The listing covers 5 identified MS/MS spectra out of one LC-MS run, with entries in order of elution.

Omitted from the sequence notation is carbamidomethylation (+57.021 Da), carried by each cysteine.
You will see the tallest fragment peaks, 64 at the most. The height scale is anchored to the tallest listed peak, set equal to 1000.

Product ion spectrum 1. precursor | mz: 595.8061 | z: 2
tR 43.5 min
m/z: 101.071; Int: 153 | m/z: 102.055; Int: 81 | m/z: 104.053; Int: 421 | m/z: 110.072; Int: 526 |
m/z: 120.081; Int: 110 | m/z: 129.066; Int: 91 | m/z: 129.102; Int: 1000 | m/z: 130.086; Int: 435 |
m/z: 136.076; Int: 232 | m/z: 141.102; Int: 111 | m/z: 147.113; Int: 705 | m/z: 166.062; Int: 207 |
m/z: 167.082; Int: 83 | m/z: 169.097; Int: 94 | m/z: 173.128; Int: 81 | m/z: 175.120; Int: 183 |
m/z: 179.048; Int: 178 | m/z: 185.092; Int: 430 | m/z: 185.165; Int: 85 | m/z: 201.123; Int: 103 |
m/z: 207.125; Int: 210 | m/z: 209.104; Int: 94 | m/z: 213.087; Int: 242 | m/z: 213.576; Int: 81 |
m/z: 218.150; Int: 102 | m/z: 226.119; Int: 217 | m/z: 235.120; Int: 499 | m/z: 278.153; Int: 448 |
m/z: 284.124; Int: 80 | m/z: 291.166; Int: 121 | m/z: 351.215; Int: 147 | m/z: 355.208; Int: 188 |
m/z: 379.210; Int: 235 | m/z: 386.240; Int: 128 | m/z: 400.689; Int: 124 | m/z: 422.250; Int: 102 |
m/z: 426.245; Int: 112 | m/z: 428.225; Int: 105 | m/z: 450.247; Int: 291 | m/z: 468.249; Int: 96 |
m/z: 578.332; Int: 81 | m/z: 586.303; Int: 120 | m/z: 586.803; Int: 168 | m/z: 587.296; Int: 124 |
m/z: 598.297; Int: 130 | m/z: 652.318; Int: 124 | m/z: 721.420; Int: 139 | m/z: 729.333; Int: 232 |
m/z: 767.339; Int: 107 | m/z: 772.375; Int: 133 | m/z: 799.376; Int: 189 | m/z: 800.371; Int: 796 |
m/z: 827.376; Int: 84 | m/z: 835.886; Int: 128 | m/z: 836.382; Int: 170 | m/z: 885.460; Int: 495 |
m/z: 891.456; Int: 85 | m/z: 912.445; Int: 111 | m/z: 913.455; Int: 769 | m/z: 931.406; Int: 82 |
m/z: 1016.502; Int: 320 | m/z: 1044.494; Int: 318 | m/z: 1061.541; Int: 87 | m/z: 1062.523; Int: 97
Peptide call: RPEQSMALMK
Chance of being right: 99%
Chemical formula: C49H87N15O15S2 | Explained intensity: 50%
Fragment matches: 147.11 (y1) | 278.15 (y2) | 598.30 (b5) | 729.33 (b6) | 800.37 (b7) | 400.69 (b7++) | 913.46 (b8) | 1044.49 (b9) | 129.10 (y1-H2O) | 130.09 (y1-NH3) | 355.21 (a3) | 772.38 (a7) | 885.46 (a8) | 1016.50 (a9) | 586.80 (prec-H2O++) | 587.30 (prec-NH3++) | 101.07 (Q immonium) | 102.06 (E immonium) | 104.05 (M immonium)
Looks chimeric with: DPAGMPHPDGNKDLYDHSHGSK [z=4] - 213.09 (b2) | 284.12 (b3) | 291.17 (y3) | 428.23 (y4) | 652.32 (y6) | 767.34 (y7)

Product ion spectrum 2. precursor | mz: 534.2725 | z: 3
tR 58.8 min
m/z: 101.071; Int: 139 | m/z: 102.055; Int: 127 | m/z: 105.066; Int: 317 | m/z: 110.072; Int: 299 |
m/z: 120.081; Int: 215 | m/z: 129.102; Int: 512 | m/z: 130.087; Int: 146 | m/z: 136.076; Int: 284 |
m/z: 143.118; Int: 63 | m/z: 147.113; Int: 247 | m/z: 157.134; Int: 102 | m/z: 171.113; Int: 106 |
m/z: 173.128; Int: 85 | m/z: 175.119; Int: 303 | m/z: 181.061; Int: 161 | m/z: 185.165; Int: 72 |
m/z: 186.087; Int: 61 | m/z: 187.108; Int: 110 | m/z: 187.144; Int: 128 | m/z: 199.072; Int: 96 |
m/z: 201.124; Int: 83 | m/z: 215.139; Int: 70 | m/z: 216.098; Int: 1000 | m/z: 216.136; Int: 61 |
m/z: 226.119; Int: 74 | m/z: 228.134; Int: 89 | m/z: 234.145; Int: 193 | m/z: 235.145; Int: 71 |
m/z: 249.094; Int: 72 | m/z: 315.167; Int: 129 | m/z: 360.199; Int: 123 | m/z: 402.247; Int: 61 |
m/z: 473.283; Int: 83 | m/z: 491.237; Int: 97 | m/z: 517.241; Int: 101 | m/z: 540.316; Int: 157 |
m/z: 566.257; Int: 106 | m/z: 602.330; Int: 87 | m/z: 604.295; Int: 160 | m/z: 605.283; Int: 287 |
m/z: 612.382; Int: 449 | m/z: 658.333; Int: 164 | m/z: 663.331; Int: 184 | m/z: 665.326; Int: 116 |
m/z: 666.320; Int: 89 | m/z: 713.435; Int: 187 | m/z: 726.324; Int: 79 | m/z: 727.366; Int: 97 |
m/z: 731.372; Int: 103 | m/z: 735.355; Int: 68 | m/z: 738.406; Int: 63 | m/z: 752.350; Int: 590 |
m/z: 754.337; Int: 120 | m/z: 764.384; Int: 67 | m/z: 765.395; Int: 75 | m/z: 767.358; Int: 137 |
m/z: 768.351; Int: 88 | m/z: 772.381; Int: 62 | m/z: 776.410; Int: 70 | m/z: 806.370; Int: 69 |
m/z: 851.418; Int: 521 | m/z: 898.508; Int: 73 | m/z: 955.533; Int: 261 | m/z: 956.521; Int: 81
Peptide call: AM[Oxidation]HEIQVISDVQSK
Chance of being right: 90%
Chemical formula: C67H113N19O24S | Explained intensity: 20%
Fragment matches: 147.11 (y1) | 234.15 (y2) | 663.33 (y6) | 776.41 (y7) | 726.32 (b6) | 129.10 (y1-H2O) | 130.09 (y1-NH3) | 216.14 (y2-H2O) | 101.07 (Q immonium) | 102.06 (E immonium) | 110.07 (H immonium)
Looks chimeric with: SQVFNMGQR [z=2] - 175.12 (y1) | 216.10 (b2) | 315.17 (b3) | 360.20 (y3) | 491.24 (y4) | 605.28 (y5) | 752.35 (y6) | 851.42 (y7)

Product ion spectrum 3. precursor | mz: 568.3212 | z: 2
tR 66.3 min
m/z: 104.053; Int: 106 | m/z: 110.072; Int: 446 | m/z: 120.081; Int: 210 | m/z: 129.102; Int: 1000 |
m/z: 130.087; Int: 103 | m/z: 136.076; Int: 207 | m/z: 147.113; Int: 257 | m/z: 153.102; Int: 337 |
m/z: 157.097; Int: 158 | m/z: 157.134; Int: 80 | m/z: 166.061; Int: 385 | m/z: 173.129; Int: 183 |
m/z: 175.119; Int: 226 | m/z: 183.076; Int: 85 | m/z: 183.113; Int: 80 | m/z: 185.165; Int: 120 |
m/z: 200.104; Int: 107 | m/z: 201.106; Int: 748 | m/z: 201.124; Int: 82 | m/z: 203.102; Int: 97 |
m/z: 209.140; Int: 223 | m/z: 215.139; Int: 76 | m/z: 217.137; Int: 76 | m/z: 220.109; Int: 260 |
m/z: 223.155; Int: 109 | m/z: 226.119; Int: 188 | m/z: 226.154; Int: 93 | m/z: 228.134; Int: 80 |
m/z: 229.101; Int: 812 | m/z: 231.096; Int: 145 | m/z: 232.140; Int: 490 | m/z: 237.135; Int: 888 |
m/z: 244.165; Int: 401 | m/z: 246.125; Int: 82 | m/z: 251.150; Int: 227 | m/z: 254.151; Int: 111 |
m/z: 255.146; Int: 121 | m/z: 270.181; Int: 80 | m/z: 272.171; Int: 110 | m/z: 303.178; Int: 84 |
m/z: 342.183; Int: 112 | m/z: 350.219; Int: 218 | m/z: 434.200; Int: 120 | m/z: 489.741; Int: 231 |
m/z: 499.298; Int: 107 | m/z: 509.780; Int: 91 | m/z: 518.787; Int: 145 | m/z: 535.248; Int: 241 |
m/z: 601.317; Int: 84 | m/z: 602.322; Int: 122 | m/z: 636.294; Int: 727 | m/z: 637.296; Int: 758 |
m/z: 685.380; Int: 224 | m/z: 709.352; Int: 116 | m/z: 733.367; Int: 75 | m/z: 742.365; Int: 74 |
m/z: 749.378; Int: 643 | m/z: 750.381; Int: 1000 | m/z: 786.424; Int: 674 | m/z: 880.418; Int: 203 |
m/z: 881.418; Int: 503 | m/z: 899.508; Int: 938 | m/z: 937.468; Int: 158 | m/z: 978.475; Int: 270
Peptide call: VHLTWVQPR
Chance of being right: 99%
Chemical formula: C53H82N16O12 | Explained intensity: 25%
Fragment matches: 175.12 (y1) | 272.17 (y2) | 499.30 (y4) | 685.38 (y5) | 786.42 (y6) | 899.51 (y7) | 518.79 (y8++) | 237.14 (b2) | 350.22 (b3) | 255.15 (y2-NH3) | 509.78 (y8-H2O++) | 209.14 (a2) | 110.07 (H immonium)
Looks chimeric with: GVPMITTSDGR [z=2] - 157.10 (b2) | 232.14 (y2) | 254.15 (b3) | 434.20 (y4) | 535.25 (y5) | 636.29 (y6) | 749.38 (y7) | 880.42 (y8)

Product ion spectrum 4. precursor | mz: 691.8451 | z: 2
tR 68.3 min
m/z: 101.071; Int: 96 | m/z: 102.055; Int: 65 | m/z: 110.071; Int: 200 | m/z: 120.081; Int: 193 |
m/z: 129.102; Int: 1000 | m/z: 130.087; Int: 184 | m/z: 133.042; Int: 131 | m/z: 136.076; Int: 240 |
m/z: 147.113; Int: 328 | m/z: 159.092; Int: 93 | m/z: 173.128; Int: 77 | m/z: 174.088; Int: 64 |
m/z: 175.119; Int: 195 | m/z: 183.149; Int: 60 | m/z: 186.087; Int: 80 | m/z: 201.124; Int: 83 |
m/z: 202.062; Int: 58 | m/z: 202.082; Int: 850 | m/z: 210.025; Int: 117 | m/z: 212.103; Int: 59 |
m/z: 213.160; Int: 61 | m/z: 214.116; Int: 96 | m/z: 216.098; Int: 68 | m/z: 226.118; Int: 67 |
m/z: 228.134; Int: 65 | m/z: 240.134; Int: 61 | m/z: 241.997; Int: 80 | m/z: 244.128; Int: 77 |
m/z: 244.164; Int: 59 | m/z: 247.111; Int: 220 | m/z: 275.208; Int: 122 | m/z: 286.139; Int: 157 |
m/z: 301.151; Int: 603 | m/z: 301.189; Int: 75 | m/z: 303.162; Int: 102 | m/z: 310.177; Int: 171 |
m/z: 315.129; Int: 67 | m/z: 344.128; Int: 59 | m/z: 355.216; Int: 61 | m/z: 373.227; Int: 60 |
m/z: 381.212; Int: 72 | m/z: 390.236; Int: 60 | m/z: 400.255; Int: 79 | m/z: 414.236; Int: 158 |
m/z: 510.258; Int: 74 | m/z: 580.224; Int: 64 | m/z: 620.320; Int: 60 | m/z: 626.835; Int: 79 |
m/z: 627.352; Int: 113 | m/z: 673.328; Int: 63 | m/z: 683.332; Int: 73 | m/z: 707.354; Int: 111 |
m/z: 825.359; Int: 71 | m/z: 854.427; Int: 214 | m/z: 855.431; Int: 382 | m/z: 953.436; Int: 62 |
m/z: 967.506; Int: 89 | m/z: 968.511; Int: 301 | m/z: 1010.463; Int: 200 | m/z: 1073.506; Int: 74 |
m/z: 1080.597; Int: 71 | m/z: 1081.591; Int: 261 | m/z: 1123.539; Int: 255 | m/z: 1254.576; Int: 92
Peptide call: KMLGQWEEAYK
Chance of being right: 99%
Chemical formula: C63H95N15O18S | Explained intensity: 33%
Fragment matches: 147.11 (y1) | 310.18 (y2) | 381.21 (y3) | 510.26 (y4) | 953.44 (y7) | 1010.46 (y8) | 1123.54 (y9) | 1254.58 (y10) | 373.23 (b3) | 1073.51 (b9) | 129.10 (y1-H2O) | 130.09 (y1-NH3) | 355.22 (b3-H2O) | 683.33 (prec-NH3++) | 101.07 (Q immonium) | 102.06 (E immonium) | 136.08 (Y immonium) | 159.09 (W immonium)

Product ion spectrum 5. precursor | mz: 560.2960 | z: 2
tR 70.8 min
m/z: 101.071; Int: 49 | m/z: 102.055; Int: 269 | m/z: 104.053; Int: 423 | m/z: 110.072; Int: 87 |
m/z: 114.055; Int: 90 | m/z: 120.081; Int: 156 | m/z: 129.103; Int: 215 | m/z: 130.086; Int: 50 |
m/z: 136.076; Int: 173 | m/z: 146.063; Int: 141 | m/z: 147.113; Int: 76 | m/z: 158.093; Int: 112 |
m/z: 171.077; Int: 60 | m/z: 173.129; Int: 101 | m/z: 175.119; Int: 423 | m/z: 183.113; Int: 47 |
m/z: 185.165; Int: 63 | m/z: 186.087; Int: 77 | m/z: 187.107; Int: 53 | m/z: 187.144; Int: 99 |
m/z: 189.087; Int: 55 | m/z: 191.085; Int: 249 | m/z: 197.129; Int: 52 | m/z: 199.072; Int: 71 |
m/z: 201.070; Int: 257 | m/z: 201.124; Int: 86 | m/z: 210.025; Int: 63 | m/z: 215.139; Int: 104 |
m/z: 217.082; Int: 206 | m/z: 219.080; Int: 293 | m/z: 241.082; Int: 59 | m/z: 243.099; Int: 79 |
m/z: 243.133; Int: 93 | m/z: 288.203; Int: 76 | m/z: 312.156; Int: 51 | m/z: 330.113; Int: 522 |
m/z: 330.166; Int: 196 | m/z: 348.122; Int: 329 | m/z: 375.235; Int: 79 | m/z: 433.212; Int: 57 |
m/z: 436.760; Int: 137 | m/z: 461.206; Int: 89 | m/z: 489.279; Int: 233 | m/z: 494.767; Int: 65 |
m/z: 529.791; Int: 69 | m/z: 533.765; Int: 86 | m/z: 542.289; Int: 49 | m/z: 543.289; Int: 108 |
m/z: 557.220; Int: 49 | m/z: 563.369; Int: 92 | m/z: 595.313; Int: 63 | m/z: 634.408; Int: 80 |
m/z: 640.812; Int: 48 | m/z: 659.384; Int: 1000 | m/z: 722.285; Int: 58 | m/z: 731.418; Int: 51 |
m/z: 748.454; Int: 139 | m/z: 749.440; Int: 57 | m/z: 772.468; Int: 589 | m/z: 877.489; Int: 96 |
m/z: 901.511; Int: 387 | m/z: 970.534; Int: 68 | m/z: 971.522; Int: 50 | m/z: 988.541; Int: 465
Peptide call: [Acetyl]-AEENAFLKR
Chance of being right: 90%
Chemical formula: C49H78N14O16 | Explained intensity: 17%
Fragment matches: 175.12 (y1) | 563.37 (y4) | 634.41 (y5) | 748.45 (y6) | 877.49 (y7) | 114.06 (b1) | 243.10 (b2) | 557.22 (b5) | 158.09 (y1-NH3) | 731.42 (y6-NH3) | 494.77 (y8-H2O++) | 102.06 (E immonium) | 120.08 (F immonium)

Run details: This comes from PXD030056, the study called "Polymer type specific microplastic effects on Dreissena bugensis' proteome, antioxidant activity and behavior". The biological material was derived from Dreissena rostriformis bugensis. Conditions of this sample: material: digestive gland. The peptides come from proteins digested with trypsin. The spectra were recorded on Q Exactive HF-X.